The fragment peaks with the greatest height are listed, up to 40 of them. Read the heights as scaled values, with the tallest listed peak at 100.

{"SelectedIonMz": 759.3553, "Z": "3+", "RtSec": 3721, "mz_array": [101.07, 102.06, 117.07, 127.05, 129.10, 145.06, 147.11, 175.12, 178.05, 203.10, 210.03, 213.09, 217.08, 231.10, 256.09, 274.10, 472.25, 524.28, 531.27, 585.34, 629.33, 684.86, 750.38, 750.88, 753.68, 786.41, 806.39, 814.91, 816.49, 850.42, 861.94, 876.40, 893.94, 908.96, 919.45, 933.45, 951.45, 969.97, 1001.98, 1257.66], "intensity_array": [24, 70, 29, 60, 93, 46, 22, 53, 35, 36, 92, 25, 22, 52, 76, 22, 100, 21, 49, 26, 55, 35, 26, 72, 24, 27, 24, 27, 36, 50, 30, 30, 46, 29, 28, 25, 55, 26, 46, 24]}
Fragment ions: {"472.25": "y4", "256.09": "b3-H2O", "750.88": "y13^2+", "102.06": "Imm-E", "127.05": "b2-H2O", "951.45": "y17^2+", "629.33": "y11^2+", "175.12": "y1", "231.10": "int ET", "850.42": "y15^2+", "531.27": "y9^2+", "893.94": "y16^2+", "1001.98": "y18^2+", "145.06": "b2", "203.10": "int ET-CO", "684.86": "y12-NH3^2+", "861.94": "y16-CH4SO^2+", "117.07": "a2", "919.45": "y17-CH4SO^2+", "814.91": "y14^2+", "786.41": "y7", "585.34": "y5", "969.97": "y18-CH4SO^2+", "213.09": "int ET-H2O", "933.45": "y8", "806.39": "y14-NH3^2+", "753.68": "prec-NH3^3+", "101.07": "Imm-Q", "1257.66": "y11", "274.10": "b3", "217.08": "int SE"}
Possible peptides:
- GSETDSAQDQPVKM[Oxidation]NSLPAER	99%
Mods: oxidation on M14 | Formula: C91H150N28O38S | Theoretical neutral mass: 2275.0387 Da | Error: +2.4 ppm | Cleavages seen: 14 of 20 | Taxon: Homo sapiens | Observed mass: 2275.044 Da | Order taken from the database: G1-S2, D9-Q10, P11-V12, N15-S16, P18-E20

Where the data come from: Sample from Homo sapiens. Sample details: strain: primary erythroid progenitor (CFU-E) cells; material: whole cell lysate; clinical group: healthy donor; treatment: unstimulated, growth factor deprived; method: label-free LC-MS/MS, Q Exactive. Proteins were digested with trypsin. Fragmentation technique: HCD.